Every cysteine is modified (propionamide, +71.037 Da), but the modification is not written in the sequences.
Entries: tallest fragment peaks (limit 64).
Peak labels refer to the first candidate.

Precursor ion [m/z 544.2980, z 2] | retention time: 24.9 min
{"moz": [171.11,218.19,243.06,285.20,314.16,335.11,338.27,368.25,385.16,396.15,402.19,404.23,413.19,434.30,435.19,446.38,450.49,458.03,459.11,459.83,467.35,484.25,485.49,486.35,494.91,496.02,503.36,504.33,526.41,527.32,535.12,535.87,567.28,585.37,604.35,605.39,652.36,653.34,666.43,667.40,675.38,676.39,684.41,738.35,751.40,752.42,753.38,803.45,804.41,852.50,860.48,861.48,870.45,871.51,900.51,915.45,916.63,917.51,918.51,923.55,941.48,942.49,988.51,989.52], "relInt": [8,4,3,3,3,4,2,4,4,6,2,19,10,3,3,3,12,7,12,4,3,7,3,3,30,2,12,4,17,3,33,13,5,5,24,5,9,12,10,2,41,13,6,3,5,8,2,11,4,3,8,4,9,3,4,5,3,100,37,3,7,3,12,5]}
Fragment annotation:
m/z 917.51: y9
m/z 675.38: y6
m/z 918.51: y9 iso1
m/z 535.12: p-18^2
m/z 494.91: y10^2
m/z 604.35: y5
m/z 404.23: y3
m/z 676.39: y6 iso1
m/z 988.51: y10
m/z 503.36: y4
m/z 459.11: y9^2
m/z 803.45: y7
m/z 413.19: b5
m/z 666.43: b8-18
m/z 870.45: b9
m/z 171.11: b2
m/z 860.48: y8
m/z 941.48: b10
m/z 484.25: b6
m/z 684.41: b8
m/z 396.15: b5-17
m/z 605.39: y5 iso1
m/z 989.52: y10 iso1
m/z 567.28: b7-18
m/z 585.37: b7
m/z 218.19: y2
m/z 900.51: y9-17
m/z 861.48: y8 iso1
m/z 504.33: y4 iso1
m/z 804.41: y7 iso1
m/z 871.51: b9 iso1
m/z 852.50: b9-18
m/z 923.55: b10-18
m/z 285.20: b4
m/z 942.49: b10 iso1
m/z 402.19: y7^2
m/z 338.27: y6^2
Leading candidate: VAGGQATVWAK
Confidence: 99%
Modified residues: none; Calculated monoisotopic mass: 1086.5822 Da; Matched intensity: 77%; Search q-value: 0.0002; Residues whose order the peaks leave open: none

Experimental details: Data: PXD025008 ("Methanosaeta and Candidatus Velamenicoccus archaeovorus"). Sample conditions: run type: fraction series; organism: Methanosaeta and Candidatus Velamenicoccus archaeovorus (enrichment culture); material: cells; medium: methanogenic medium with limonene as carbon source; extract: 10 000 S pellet (10kS cells); fraction: gel slice 02. Cleavage enzyme: trypsin. Which instrument and fragmentation? LTQ Orbitrap Velos and CID. MS2 resolution: low (0.5 m/z tolerance).